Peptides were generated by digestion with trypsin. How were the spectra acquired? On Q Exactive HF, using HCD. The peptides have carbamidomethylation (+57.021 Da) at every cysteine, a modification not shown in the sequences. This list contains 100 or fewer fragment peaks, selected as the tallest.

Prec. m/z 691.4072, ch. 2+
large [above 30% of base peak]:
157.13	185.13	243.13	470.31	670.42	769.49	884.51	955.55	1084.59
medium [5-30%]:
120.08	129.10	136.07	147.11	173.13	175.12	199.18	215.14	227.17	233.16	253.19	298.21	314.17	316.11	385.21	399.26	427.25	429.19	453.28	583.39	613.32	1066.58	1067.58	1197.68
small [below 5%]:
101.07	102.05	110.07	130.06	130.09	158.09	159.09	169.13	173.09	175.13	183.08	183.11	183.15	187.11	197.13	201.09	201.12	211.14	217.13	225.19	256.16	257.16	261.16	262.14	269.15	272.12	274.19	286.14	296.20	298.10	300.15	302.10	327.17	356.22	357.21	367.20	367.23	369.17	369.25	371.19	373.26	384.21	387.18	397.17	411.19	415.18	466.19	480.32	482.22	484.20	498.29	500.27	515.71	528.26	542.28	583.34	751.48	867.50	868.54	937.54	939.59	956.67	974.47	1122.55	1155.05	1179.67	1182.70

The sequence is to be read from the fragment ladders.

At charge 2+, a precursor m/z of 691.4072 gives a neutral mass of 1380.800 Da.

From the C-terminus, the y series, with water plus one proton (19.018) as its origin:
y1 175.12: +156.10 = R
y2 274.19: +99.07 = V
y3 373.26: +99.07 = V
y4 470.31: +97.05 = P
y5 583.39: +113.08 = L/I
y6 670.42: +87.03 = S
y7 769.49: +99.07 = V
y8 884.51: +115.02 = D
y9 955.55: +71.04 = A
y10 1084.59: +129.04 = E
y11 1197.68: +113.09 = L/I
Interval from the last y ion to the full peptide (MH+): 184.13 = a gap that may be A + L/I (this step gives no order)

b ladder, read from the N-terminal end, beginning with a proton (1.007):
b2 185.13: +184.12 = a gap that may be A + L/I (this step gives no order)
b3 298.21: +113.08 = L/I
b4 427.25: +129.04 = E
b5 498.29: +71.04 = A
b6 613.32: +115.03 = D

So far the sequence reads <184.12>LEADVSLPVVR, with masses in place of the unread parts. L is written for L/I.

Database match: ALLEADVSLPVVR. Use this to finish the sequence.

184.12: AL, 184.121 by calculation
The peptide's calculated mass is 1380.798 Da.

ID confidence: 99%
Peak labels: 102.05 imm E | 157.13 a2 | 158.09 y1-17 | 169.13 internal PV-28 | 173.09 internal EA-28 | 173.13 internal SL-28 | 175.12 y1 | 183.08 internal EA-18 | 183.11 internal SL-18 | 183.15 internal LP-28 | 185.13 b2 | 187.11 internal VS | 197.13 internal PV | 199.18 internal LL-28 | 201.09 internal EA | 201.12 internal SL | 211.14 internal LP | 215.14 internal LE-28 | 227.17 internal LL | 243.13 internal LE | 257.16 y2-17 | 274.19 y2 | 286.14 internal ADV | 296.20 internal PVV | 298.10 internal EAD-18 | 298.21 b3 | 314.17 internal LEA | 316.11 internal EAD | 356.22 internal LLE | 373.26 y3 | 399.26 a4 | 415.18 internal EADV | 427.25 b4 | 429.19 internal LEAD | 453.28 y4-17 | 470.31 y4 | 498.29 b5 | 583.39 y5 | 613.32 b6 | 670.42 y6 | 751.48 y7-18 | 769.49 y7 | 884.51 y8 | 937.54 y9-18 | 955.55 y9 | 1066.58 y10-18 | 1067.58 y10-18 M+1 | 1084.59 y10 | 1179.67 y11-18 | 1197.68 y11